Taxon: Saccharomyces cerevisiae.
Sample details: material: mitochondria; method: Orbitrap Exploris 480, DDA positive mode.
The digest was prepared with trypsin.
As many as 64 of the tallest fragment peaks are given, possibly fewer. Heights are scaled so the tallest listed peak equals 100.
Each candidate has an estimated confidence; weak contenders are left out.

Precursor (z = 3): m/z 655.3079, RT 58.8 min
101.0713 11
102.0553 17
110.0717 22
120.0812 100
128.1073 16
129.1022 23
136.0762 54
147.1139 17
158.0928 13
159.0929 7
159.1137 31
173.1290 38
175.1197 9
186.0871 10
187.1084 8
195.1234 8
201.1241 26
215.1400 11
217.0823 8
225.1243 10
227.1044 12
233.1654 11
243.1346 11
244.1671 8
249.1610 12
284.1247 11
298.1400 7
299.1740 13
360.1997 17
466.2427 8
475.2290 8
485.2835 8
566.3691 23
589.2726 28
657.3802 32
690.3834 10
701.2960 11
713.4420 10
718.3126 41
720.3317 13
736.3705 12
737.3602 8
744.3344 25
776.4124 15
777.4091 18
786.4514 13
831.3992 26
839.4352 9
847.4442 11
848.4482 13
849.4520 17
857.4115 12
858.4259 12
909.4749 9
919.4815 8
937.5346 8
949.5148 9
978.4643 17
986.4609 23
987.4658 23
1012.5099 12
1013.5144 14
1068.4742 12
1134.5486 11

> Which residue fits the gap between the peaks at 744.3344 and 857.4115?
Between the peaks lies a gap of 113.0771, matching leucine or isoleucine (L/I), for which the residue mass is 113.0841.

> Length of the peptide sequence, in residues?
17 residues long.

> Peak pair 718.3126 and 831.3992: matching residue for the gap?
They sit 113.0866 apart, and that matches leucine or isoleucine (L/I) (residue mass 113.0841).

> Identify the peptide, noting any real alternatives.
1. GHGTLYDLEFLENDQGR (prob. 99%)

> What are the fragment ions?
101.0713 immonium Q, 102.0553 immonium E, 110.0717 immonium H, 120.0812 immonium F, 136.0762 immonium Y, 158.0928 y1-NH3+, 175.1197 y1+, 360.1997 y3+, 466.2427 b5+, 475.2290 y4+, 589.2726 y5+, 701.2960 y6-NH3+, 718.3126 y6+, 744.3344 b7+, 831.3992 y7+, 857.4115 b8+, 978.4643 y8+, 986.4609 b9+, 987.4658 b9+ M+1

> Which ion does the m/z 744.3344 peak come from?
At m/z 744.3344: b7+, corresponding to the first 7 residues (GHGTLYD), charge 1+.

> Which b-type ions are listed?
b5, b7, b8 and b9.

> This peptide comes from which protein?
Saccharopine dehydrogenase [NAD(+), L-lysine-forming] (LYS1, P38998), residues 114 to 130.

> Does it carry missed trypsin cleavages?
No missed sites.